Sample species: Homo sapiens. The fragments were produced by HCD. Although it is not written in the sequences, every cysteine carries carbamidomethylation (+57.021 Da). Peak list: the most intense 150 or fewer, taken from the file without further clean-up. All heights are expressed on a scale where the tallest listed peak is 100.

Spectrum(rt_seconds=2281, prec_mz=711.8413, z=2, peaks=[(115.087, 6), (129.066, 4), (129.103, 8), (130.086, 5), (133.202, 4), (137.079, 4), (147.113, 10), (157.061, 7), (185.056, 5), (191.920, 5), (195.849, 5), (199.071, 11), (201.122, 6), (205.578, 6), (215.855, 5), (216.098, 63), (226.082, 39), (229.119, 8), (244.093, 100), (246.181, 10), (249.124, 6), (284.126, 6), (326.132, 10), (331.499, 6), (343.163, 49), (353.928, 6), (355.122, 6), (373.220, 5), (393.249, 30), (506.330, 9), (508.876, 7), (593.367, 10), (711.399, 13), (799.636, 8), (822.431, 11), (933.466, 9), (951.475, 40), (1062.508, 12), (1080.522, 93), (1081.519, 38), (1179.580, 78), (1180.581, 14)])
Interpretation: NEVEENDSIFVK, 99%
Calculated mass: 1421.6674 Da
Mass error: +0.4 ppm
Bonds covered: 9 of 11
Protein: Fanconi anemia group D2 protein (FANCD2, Q9BXW9)
Taxon: Homo sapiens
Peaks accounted for:
m/z 147.11: y1
m/z 246.18: y2
m/z 393.25: y3
m/z 506.33: y4
m/z 593.37: y5
m/z 822.43: y7
m/z 951.48: y8
m/z 1080.52: y9
m/z 1179.58: y10
m/z 244.09: b2
m/z 343.16: b3
m/z 129.10: y1-18
m/z 130.09: y1-17
m/z 933.47: y8-18
m/z 1062.51: y9-18
m/z 226.08: b2-18
m/z 326.13: b3-17
m/z 216.10: a2
m/z 201.12: int(SI)
m/z 229.12: int(EV)
m/z 1081.52: y9+i
m/z 1180.58: y10+i